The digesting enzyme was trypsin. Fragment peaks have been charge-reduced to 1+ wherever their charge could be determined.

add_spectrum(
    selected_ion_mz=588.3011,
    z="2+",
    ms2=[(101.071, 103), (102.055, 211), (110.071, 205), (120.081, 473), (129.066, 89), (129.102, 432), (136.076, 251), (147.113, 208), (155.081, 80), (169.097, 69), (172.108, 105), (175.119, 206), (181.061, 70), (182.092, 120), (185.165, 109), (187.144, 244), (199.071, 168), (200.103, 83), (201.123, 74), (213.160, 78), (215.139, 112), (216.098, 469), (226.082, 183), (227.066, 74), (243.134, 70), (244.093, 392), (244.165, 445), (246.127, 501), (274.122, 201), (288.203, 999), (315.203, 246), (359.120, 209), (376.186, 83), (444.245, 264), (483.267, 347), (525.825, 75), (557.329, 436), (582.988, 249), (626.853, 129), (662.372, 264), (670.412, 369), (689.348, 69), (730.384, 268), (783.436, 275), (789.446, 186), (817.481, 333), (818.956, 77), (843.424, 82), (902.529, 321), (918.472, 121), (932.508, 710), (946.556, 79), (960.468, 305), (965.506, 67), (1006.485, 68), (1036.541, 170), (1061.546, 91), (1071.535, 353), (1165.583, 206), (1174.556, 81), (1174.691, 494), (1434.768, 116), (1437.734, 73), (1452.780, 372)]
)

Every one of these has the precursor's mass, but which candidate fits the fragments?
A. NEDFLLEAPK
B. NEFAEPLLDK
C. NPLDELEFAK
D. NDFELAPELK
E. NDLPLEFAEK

Option A.

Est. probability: 0.99
Annotation: 932.508 y8+; 120.081 immonium F; 216.098 a2+; 244.165 y2+; 557.329 y5+; 129.102 y1-H2O+; 244.093 b2+; 670.412 y6+; 817.481 y7+; 444.245 y4+; 315.203 y3+; 102.055 immonium E; 359.120 b3+; 147.113 y1+; 226.082 b2-H2O+; 1061.546 y9+; 376.186 internal-DFL; 227.066 b2-NH3+